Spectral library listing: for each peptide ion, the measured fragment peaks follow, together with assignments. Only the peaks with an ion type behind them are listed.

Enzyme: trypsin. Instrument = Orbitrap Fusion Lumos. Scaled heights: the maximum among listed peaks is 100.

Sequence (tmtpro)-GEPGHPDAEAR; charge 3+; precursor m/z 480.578
```text
110.071:56.0 Imm-H
175.119:7.7 y1
213.087:4.8 int(PD)
229.129:3.0 y2-NH3
246.156:20.3 y2
284.124:6.1 int(EPG)
292.141:3.7 int(PGH)
316.114:1.9 int(DAE)
329.661:10.5 y6^2
362.236:7.6 b1
375.198:2.4 y3
389.185:1.8 y7-H2O^2
391.709:5.5 b5^2
398.190:4.3 y7^2
413.167:6.5 int(PDAE)
446.236:36.5 y4
463.283:7.9 a2
475.227:5.2 y9^2
484.203:4.0 int(PDAEA)
491.278:42.9 b2
497.749:3.3 b7^2
533.268:3.2 b8^2
544.236:2.6 y5-NH3
561.262:24.4 y5
588.332:7.3 b3
597.789:1.5 b9^2
617.356:8.6 a4
627.345:1.5 b4-H2O
641.288:5.3 y6-NH3
645.352:78.8 b4
658.315:100.0 y6
754.414:5.4 a5
782.410:4.0 b5
795.372:1.4 y7
852.397:4.6 y8
949.447:12.7 y9
```
Confidence: 99%